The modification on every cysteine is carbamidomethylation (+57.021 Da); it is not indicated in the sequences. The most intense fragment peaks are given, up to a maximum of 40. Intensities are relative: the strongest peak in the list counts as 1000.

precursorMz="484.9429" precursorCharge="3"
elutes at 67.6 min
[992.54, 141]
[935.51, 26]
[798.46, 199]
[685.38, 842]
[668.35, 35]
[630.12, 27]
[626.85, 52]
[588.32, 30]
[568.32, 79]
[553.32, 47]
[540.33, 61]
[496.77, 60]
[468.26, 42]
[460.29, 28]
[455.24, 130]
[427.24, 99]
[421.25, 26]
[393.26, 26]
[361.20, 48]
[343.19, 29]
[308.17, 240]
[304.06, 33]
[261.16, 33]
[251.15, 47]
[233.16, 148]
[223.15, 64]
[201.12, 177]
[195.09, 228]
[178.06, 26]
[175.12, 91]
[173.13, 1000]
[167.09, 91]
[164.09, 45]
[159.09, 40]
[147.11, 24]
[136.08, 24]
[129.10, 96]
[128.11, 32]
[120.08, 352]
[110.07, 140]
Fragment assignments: 110.07 [Imm-H] | 120.08 [Imm-F] | 159.09 [Imm-W] | 167.09 [GH-CO internal] | 173.13 [a2] | 175.12 [y1] | 195.09 [GH internal] | 201.12 [b2] | 223.15 [HI-CO internal] | 233.16 [LF-CO internal] | 251.15 [HI internal] | 261.16 [LF internal] | 308.17 [IGH internal] | 343.19 [y5 2+] | 361.20 [y2] | 421.25 [IGHI internal] | 455.24 [FIGH internal] | 468.26 [y7 2+] | 496.77 [y8 2+] | 553.32 [y9 2+] | 588.32 [y4] | 626.85 [y10 2+] | 668.35 [y5-NH3] | 685.38 [y5] | 798.46 [y6] | 935.51 [y7] | 992.54 [y8]
Assignment: SLFIGHIPNIWR
How sure: very high, 99%
Alternatives: nothing close
Modifications: none | Formula: C70H105N19O15 | Theoretical neutral mass: 1451.8038 Da | Mass error: +2.1 ppm | Backbone bonds with an ion: 9 of 11 | Species: Homo sapiens | Residues whose order the peaks leave open: S1-L2, N9-I10

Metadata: Sampled organism(s): Homo sapiens. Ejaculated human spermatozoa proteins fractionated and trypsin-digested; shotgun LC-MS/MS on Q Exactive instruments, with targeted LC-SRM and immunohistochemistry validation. Experimental condition: material: ejaculated spermatozoa. Peptides were produced with trypsin as the protease. Fragmented by HCD.